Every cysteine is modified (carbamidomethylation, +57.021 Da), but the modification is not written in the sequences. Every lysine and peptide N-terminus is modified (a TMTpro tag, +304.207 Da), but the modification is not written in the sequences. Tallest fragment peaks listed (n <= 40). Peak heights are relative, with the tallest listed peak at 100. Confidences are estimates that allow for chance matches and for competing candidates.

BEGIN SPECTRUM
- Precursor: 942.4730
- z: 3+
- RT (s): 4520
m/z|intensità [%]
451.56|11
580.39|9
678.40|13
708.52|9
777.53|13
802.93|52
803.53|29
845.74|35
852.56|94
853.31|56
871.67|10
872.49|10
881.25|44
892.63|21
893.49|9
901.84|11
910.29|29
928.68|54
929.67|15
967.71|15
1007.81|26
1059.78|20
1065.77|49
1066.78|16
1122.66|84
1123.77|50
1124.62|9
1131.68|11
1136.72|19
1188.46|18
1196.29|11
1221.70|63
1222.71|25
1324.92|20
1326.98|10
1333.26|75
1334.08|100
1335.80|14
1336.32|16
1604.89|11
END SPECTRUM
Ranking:
1. MEIVDDDVPSFHAHGYQEK, 0.99
Mods: only the fixed ones
Calculated mass: 2824.3987 Da
Bond coverage: 11 of 18
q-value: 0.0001
From protein: Beta-crystallin B2 (Crybb2, P62696)
Protein's organism: Mus musculus
Precursor neutral mass: 2824.397 Da
Assigned peaks: y(1) = 451.56, y(2) = 580.39, y(3) = 708.52, y(4) = 871.67, y(5) = 928.68, y(6) = 1065.77, y(7) = 1136.72, y(11) = 1604.89, y(11)^2 = 802.93, y(12)^2 = 852.56, y(13)^2 = 910.29, y(14)^2 = 967.71, b(5) = 892.63, b(7) = 1122.66, b(8) = 1221.70, b(12)^2 = 845.74, b(13)^2 = 881.25, b(16)^2 = 1059.78, b(18)^2 = 1188.46, b(5) iso1 = 893.49, y(5) iso1 = 929.67, y(6) iso1 = 1066.78, b(8) iso1 = 1222.71

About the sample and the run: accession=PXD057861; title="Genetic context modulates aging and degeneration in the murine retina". Sampled organism(s): Mus musculus. The enzyme used for digestion was trypsin. MS2 spectra: CID, acquired on Orbitrap Eclipse. Fragment tolerance: 0.5 m/z.